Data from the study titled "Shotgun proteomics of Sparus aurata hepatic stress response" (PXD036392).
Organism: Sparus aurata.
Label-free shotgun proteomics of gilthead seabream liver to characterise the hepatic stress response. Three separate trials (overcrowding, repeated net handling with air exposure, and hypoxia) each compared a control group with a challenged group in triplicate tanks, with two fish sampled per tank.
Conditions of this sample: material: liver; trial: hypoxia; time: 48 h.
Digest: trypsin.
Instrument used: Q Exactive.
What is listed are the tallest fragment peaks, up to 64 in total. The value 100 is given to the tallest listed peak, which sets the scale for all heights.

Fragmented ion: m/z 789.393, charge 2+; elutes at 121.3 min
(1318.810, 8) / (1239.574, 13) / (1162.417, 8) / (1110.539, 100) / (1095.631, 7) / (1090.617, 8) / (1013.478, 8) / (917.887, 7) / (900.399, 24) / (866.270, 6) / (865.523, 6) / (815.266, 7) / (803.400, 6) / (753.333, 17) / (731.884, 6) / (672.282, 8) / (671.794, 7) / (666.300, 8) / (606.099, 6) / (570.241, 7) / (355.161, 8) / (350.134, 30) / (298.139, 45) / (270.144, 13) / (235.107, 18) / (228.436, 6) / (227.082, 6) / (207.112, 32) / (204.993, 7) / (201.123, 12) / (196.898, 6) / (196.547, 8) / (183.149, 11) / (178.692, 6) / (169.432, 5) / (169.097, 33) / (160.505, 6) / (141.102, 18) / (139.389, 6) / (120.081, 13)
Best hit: GIPAEPLFSSFC[Carbamidomethyl]PR
How sure: high
Mods: carbamidomethylation on C12
Elemental formula: C72H108N18O20S
Bond coverage: 6 of 13
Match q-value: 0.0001
Protein: Beta-hexosaminidase (HEXB, A0A671W3X0)
Residues: 538-551
Protein's organism: Sparus aurata
Assigned peaks: 1110.539: y9, 298.139: internal PAE, 900.399: y7, 753.333: y6, 120.081: Imm-F, 1239.574: y10, 666.300: y5, 1013.478: y8